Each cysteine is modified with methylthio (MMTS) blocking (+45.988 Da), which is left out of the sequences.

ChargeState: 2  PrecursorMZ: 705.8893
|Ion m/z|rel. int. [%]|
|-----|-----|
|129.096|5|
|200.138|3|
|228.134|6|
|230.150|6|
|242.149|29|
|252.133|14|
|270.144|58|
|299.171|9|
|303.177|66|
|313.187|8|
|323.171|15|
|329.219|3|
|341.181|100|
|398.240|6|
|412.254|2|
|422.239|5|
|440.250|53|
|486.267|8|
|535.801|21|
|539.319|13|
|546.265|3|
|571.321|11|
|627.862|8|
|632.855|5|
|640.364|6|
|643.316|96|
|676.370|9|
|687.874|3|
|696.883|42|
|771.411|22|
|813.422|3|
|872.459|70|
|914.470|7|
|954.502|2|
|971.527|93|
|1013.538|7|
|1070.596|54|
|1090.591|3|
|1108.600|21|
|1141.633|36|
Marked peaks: 341.181 is b3, 643.316 is y6, 971.527 is y9, 872.459 is y8, 303.177 is y2, 270.144 is b2, 1070.596 is y10, 440.250 is b4, 696.883 is precursor-H2O++, 1141.633 is y11, 242.149 is a2, 771.411 is y7, 1108.600 is b11, 535.801 is y10++, 323.171 is b3-H2O, 252.133 is b2-H2O, 539.319 is b5, 571.321 is y11++, 313.187 is a3, 486.267 is y9++, 627.862 is y12++, 230.150 is int(TK), 640.364 is b6, 422.239 is b4-H2O, 1090.591 is b11-H2O, 329.219 is int(VTK), 546.265 is y5, 954.502 is y9-NH3, 412.254 is a4
Leading candidate: [Acetyl]-NLAVVTKPGADQR, probability 0.75 or anything else, probability 0.25
Measured neutral mass: 1409.764 Da

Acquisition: enzyme=trypsin. MS instrument: LTQ Orbitrap Elite.